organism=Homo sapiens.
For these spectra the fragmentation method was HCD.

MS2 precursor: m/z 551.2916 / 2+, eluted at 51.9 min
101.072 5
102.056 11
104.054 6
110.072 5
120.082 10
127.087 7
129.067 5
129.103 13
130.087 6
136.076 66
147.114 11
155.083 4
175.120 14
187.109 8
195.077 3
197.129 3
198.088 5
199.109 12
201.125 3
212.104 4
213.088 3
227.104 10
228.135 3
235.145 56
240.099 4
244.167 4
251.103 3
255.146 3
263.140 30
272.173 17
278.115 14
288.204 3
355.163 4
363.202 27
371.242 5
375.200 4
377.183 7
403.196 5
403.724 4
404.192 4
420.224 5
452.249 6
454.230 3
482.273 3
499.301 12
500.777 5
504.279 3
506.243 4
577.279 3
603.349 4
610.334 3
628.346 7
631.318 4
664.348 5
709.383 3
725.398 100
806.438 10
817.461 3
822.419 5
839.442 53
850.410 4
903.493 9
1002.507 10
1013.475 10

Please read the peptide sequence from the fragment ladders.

Precursor neutral mass is 1100.569 Da (m/z 551.2916, charge state 2+).

Here is the y series, read from the C-terminus and starting from water plus a proton (19.018):
y1 175.120: +156.102 = R
y2 272.173: +97.053 = P
y3 371.242: +99.069 = V
y4 499.301: +128.059 = Q
y5 628.346: +129.045 = E
y6 725.398: +97.052 = P
y7 839.442: +114.044 = N
y8 1002.507: +163.065 = Y
Beyond the last y ion, up to the whole peptide (MH+): 99.07 = V

b series, N-terminal residue first, counted from a proton (1.007):
b2 263.140: +262.133 = a gap (could be V + Y, in either order)
b3 377.183: +114.043 = N

The sequence assigned to this spectrum is VYNPEQVPR, and its computed mass is 1100.561 Da.

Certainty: high, 99%
Matched peaks:
175.120,y(1)
272.173,y(2)
371.242,y(3)
499.301,y(4)
628.346,y(5)
725.398,y(6)
363.202,y(6)²⁺
839.442,y(7)
420.224,y(7)²⁺
1002.507,y(8)
263.140,b(2)
377.183,b(3)
255.146,y(2)-NH3
482.273,y(4)-NH3
610.334,y(5)-H2O
822.419,y(7)-NH3
235.145,a(2)
197.129,int. VP
199.109,int. PE-CO
212.104,int. NP
227.104,int. PE
228.135,int. QV
278.115,int. YN
355.163,int. PEQ
454.230,int. PEQV
101.072,immonium Q
102.056,immonium E
136.076,immonium Y